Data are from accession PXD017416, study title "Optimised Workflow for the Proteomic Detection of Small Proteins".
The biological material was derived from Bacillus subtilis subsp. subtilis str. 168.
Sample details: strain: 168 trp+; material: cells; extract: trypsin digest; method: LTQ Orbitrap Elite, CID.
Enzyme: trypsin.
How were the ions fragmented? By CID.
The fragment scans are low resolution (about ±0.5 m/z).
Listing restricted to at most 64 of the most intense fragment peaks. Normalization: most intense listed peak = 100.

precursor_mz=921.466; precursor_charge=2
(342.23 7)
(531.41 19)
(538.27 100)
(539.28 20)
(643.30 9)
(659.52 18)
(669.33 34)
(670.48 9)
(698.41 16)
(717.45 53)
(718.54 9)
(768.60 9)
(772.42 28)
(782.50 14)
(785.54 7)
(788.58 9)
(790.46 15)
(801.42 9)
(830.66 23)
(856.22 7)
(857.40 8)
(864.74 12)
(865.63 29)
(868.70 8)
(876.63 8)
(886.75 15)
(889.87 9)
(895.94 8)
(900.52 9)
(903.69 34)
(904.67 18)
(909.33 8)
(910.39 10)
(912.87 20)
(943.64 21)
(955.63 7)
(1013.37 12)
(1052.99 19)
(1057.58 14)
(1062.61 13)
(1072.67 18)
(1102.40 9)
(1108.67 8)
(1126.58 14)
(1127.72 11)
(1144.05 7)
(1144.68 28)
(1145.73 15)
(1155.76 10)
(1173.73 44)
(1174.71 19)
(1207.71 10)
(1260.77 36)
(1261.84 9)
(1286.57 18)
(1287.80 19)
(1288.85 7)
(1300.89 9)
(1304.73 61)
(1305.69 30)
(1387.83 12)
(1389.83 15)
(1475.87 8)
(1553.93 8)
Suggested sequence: NQVLSGVSFQLMPGEVH, 0.99
Intensity explained: 42% | Source protein: Ribose import ATP-binding protein RbsA (rbsA, P36947) | Position in protein: 15-31 | Protein's organism: Bacillus subtilis | Measured neutral mass: 1840.917 Da | Stretches of unproven order: Q2-V3, S5-V7, P13-H17
Peak labels: 538.27 [y5]; 1304.73 [b12]; 1173.73 [b11]; 669.33 [y6]; 1305.69 [b12 iso1]; 1144.68 [y10]; 539.28 [y5 iso1]; 1174.71 [b11 iso1]; 698.41 [b7]; 1145.73 [y10 iso1]; 1057.58 [y9]; 1126.58 [y10-H2O]; 782.50 [y7]; 864.74 [y16(2+)]; 1387.83 [y13]; 1127.72 [y10-H2O iso1]; 910.39 [y8]; 670.48 [y6 iso1]; 785.54 [b8]; 342.23 [b3]